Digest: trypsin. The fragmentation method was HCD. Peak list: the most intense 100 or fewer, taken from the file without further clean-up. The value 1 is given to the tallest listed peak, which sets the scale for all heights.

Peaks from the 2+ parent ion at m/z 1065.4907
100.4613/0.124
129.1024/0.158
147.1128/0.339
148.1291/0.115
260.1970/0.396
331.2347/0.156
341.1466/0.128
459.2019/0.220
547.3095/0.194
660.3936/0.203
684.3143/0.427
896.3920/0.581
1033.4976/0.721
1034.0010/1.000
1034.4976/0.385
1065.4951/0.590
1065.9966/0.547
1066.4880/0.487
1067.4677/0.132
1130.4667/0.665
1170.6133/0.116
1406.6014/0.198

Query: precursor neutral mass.
2128.967 Da, which is the difference m/z − 1.00728 multiplied by 2.

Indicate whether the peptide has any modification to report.
Yes. To report: acetylation on the N-terminus and oxidation on M9.

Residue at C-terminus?
Lysine, K.

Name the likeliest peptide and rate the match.
- [+42.0106]-MERPQPDSM[+15.9949]PQDLSEALK (prob. 99%)

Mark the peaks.
y1-H2O (129.1024), y1 (147.1128), y2 (260.1970), y3 (331.2347), int QPD (341.1466), b3 (459.2019), y5 (547.3095), y6 (660.3936), b5 (684.3143), b7 (896.3920), precursor-CH4SO++ (1033.4976), precursor-CH4SO++ M+1 (1034.0010), precursor-CH4SO++ M+2 (1034.4976), precursor++ (1065.4951), precursor++ M+1 (1065.9966), b9 (1130.4667), b12-CH4SO (1406.6014)

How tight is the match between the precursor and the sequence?
The computed m/z is 1065.4957; the error is therefore -4.7 ppm.

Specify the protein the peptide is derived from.
Heme oxygenase 1 (Hmox1, P14901), residues 1 to 18.

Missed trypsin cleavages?
Missed cleavages: none.